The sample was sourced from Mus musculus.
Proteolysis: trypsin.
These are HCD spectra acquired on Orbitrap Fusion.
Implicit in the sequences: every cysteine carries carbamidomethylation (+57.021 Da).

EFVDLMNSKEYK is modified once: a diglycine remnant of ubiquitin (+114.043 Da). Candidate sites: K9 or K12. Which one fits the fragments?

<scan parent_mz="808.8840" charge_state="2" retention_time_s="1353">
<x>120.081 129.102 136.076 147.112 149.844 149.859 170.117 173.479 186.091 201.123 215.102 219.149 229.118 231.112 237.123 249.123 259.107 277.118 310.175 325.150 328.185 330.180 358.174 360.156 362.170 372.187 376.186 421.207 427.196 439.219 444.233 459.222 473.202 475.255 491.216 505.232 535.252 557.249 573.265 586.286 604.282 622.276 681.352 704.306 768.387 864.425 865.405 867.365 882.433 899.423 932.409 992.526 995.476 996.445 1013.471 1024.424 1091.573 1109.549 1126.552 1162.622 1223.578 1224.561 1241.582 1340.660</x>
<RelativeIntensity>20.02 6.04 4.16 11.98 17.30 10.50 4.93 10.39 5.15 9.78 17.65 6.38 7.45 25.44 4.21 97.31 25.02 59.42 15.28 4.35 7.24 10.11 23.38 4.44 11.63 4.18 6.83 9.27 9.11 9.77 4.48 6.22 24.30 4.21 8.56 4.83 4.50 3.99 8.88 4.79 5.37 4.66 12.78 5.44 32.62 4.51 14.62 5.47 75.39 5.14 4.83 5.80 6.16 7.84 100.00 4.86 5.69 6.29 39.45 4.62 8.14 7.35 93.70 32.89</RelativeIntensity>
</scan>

Site = K9; peptide = EFVDLMNSK(gg)EYK. K9 fits y1 at 147.112, y2 at 310.175 and y3 at 439.219; the alternative, K12, fails to.

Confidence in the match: 99%
Identified fragments: {"y1": 147.112, "y2": 310.175, "y3": 439.219, "y4": 681.352, "y5": 768.387, "y6": 882.433, "y7": 1013.471, "y8": 1126.552, "y9": 1241.582, "y10": 1340.660, "b2": 277.118, "b3": 376.186, "b4": 491.216, "y1-18": 129.102, "y3-18": 421.207, "y6-18": 864.425, "y6-17": 865.405, "y7-17": 996.445, "y9-18": 1223.578, "y9-17": 1224.561, "b2-18": 259.107, "b3-18": 358.174, "b4-18": 473.202, "b5-18": 586.286, "a2": 249.123, "internal DL-28": 201.123, "internal VD": 215.102, "internal DL": 229.118, "internal VDL": 328.185, "internal DLM": 360.156, "internal FVD": 362.170, "internal K(gg)E": 372.187, "internal SK(gg)E": 459.222, "internal FVDL": 475.255, "internal K(gg)EY": 535.252, "internal NSK(gg)E": 573.265, "imm(F)": 120.081, "imm(Y)": 136.076}